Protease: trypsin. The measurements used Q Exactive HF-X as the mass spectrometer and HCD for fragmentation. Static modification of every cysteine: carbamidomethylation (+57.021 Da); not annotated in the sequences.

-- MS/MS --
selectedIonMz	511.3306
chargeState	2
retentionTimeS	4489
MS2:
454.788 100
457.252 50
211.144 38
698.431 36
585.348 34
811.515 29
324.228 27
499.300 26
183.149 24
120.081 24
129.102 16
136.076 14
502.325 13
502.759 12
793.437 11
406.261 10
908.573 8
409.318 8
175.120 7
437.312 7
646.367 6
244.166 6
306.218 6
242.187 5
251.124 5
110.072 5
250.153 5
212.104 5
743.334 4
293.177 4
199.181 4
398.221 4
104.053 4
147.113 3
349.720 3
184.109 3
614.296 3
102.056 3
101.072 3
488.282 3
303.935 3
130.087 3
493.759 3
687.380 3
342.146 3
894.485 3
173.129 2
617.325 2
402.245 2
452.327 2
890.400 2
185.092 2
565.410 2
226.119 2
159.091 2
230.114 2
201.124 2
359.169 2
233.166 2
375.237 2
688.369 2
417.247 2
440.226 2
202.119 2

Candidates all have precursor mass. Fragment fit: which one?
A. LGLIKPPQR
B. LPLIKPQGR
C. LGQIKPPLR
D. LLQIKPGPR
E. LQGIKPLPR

B, sequence LPLIKPQGR.

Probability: 0.99
Ions assigned: 175.120 [y1] | 457.252 [y4] | 585.348 [y5] | 293.177 [y5^2] | 698.431 [y6] | 349.720 [y6^2] | 811.515 [y7] | 406.261 [y7^2] | 908.573 [y8] | 454.788 [y8^2] | 211.144 [b2] | 324.228 [b3] | 437.312 [b4] | 565.410 [b5] | 440.226 [y4-NH3] | 306.218 [b3-H2O] | 183.149 [a2] | 409.318 [a4] | 502.325 [parent-H2O^2] | 226.119 [internal PQ] | 242.187 [internal IK] | 101.072 [imm. Q]